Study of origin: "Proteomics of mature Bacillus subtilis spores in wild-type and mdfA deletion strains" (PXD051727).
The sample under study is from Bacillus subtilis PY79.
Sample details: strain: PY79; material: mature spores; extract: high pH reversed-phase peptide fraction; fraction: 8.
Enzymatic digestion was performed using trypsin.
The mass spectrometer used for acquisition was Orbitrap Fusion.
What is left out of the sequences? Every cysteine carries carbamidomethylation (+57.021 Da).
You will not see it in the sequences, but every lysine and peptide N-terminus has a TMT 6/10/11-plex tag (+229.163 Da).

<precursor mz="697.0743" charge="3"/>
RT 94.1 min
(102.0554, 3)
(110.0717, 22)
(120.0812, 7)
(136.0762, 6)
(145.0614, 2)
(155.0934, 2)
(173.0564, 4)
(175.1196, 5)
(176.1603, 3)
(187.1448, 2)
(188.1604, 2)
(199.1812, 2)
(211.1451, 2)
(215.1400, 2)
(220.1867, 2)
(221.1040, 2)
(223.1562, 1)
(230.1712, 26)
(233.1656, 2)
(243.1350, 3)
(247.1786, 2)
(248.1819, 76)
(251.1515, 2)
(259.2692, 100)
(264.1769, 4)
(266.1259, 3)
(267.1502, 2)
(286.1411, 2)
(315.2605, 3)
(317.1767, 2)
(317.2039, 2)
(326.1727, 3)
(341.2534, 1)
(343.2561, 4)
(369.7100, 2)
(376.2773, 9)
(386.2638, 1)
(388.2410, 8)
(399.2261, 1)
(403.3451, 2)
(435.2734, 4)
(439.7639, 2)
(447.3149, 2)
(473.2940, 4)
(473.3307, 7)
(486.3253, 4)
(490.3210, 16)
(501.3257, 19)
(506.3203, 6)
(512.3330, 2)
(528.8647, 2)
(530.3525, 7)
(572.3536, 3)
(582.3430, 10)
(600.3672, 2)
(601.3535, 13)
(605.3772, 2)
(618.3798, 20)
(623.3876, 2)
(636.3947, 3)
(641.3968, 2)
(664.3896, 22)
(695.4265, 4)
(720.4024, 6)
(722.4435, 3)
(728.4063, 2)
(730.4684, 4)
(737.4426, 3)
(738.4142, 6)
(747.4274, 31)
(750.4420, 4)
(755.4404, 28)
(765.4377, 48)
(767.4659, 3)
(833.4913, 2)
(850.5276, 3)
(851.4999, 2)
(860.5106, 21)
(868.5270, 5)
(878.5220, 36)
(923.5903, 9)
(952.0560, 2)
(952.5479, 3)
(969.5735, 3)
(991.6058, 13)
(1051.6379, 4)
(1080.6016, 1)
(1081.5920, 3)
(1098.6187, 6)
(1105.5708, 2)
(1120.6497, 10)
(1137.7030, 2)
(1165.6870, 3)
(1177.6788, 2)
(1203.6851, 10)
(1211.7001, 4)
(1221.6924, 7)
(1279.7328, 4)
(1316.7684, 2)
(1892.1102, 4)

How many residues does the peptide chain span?
A total of 14 residues.

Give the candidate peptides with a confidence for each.
SALYTLLETLHQKN
Est. probability: 0.99
Next best: n/a

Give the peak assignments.
y2 (490.3210); y3 (618.3798); y4 (755.4404); y5 (868.5270); y6 (969.5735); y7 (1098.6187); y8 (1211.7001); y12++ (851.4999); b1 (317.2039); b2 (388.2410); b3 (501.3257); b4 (664.3896); b5 (765.4377); b6 (878.5220); b7 (991.6058); b8 (1120.6497); b9 (1221.6924); y2-NH3 (473.2940); y3-H2O (600.3672); y3-NH3 (601.3535); y4-NH3 (738.4142); y4-NH3++ (369.7100); y6-NH3 (952.5479); y7-H2O (1080.6016); y7-NH3 (1081.5920); b5-H2O (747.4274); b6-H2O (860.5106); b9-H2O (1203.6851); b10-H2O (1316.7684); a3 (473.3307); a4 (636.3947); a5 (737.4426); a6 (850.5276); internal TL-CO (187.1448); internal TL (215.1400); internal LH-CO (223.1562); internal LE (243.1350); internal LH (251.1515); internal HQ (266.1259); internal QK (486.3253); internal HQK (623.3876); E immonium (102.0554); H immonium (110.0717); Y immonium (136.0762); intact tag (230.1712)

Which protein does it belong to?
Organic hydroperoxide resistance transcriptional regulator (ohrR, O34777), residues 134 to 147.